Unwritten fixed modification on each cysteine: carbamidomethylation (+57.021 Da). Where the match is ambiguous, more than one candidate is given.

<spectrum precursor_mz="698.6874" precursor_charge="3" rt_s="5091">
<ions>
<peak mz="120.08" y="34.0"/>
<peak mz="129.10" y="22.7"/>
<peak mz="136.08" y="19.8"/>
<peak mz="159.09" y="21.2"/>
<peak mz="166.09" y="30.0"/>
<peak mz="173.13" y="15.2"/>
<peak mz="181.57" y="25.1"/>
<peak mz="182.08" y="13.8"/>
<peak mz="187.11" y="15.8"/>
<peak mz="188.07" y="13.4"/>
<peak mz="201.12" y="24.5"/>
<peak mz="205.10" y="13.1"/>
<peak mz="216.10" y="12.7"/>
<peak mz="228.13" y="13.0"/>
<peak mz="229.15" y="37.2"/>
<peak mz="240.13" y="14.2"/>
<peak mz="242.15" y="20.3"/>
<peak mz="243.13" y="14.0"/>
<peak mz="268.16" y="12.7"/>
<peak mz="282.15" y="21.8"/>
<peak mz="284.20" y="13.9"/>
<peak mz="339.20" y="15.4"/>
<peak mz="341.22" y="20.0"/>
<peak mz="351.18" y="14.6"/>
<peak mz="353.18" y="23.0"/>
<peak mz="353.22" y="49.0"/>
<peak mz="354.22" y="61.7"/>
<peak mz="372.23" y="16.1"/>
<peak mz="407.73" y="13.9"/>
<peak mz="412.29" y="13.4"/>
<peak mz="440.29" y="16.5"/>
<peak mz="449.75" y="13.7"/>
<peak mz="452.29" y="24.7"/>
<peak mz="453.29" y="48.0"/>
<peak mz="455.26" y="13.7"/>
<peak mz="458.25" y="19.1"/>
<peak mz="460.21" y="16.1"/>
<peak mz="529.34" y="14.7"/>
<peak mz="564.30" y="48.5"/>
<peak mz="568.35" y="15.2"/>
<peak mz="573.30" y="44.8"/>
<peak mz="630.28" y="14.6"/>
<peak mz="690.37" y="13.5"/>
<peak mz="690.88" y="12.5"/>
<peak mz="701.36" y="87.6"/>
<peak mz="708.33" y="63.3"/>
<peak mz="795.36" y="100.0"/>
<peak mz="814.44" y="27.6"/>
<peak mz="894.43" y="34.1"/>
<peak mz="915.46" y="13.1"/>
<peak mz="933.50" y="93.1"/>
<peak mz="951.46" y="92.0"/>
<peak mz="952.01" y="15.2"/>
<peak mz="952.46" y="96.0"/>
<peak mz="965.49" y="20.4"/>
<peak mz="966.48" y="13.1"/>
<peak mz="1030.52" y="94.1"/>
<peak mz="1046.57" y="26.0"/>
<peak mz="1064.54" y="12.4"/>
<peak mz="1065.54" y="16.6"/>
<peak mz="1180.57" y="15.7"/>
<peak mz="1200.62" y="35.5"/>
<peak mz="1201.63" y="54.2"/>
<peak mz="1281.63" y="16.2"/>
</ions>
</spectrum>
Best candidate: RSDTLQITDLGVSGAREEF (prob. 99%)
Chemical formula: C88H144N26O33
Calculated mass: 2093.0389 Da
Precursor error: +0.7 ppm
Protein: Microtubule-associated protein 2 (MAP2, P11137)
Observed mass: 2093.040 Da
Residues whose order the peaks leave open: R1-T4, G14-E18
Ions assigned: 166.09 y1 +F | 708.33 y6 | 795.36 y7 +S | 894.43 y8 +V | 951.46 y9 +G | 1064.54 y10 +L | 460.21 b4 | 573.30 b5 +L | 701.36 b6 +Q | 351.18 b6²⁺ | 814.44 b7 +I | 407.73 b7²⁺ | 458.25 b8²⁺ +T | 1030.52 b9 +D | 1200.62 b11 +LG | 216.10 int SGA | 120.08 Imm-F | 952.46 y9+i | 1065.54 y10+i

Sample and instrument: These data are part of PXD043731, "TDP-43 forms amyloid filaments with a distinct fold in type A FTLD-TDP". The biological source of the sample is Homo sapiens. Digestion of the proteins employed chymotrypsin. Fragmentation: HCD; instrument: Orbitrap Eclipse.